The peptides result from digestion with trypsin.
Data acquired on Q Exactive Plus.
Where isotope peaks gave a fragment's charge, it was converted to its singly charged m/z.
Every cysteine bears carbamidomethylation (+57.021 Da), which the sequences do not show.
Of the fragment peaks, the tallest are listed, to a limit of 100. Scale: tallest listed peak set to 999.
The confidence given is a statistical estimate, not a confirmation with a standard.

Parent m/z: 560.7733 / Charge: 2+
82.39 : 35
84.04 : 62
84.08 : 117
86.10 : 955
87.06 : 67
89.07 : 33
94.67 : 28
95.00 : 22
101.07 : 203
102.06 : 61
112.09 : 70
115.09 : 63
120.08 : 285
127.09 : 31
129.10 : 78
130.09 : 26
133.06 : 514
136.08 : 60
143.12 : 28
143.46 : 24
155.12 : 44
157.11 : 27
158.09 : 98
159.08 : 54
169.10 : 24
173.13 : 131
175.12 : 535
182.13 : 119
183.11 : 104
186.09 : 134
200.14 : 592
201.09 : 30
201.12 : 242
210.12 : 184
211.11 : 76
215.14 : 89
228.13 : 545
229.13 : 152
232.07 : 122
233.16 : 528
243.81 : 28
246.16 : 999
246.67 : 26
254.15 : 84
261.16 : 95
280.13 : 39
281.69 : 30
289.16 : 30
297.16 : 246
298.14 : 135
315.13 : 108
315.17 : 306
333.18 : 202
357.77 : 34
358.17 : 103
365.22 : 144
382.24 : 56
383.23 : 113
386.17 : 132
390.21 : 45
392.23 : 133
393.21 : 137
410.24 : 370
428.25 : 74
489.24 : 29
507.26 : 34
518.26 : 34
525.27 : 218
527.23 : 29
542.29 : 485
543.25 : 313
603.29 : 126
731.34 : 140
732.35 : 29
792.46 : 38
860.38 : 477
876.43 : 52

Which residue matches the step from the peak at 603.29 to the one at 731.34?
For a gap of 128.05, the match is glutamine (Q), with residue mass 128.06.

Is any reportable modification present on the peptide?
No modifications to list.

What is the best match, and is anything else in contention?
FIEQNAENR (0.99)

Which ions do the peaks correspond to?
{"imm E-H2O": 84.04, "imm L/I": 86.10, "imm N": 87.06, "imm Q": 101.07, "imm E": 102.06, "imm R-NH3": 112.09, "imm F": 120.08, "y1-H2O": 157.11, "y1-NH3": 158.09, "y1": 175.12, "a2": 233.16, "b2": 261.16, "y2": 289.16, "internal-NAE": 315.13, "b3": 390.21, "y4": 489.24, "b4": 518.26, "y5": 603.29, "y6": 731.34, "y7": 860.38}

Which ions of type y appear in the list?
y1, y2, y4, y5, y6 and y7.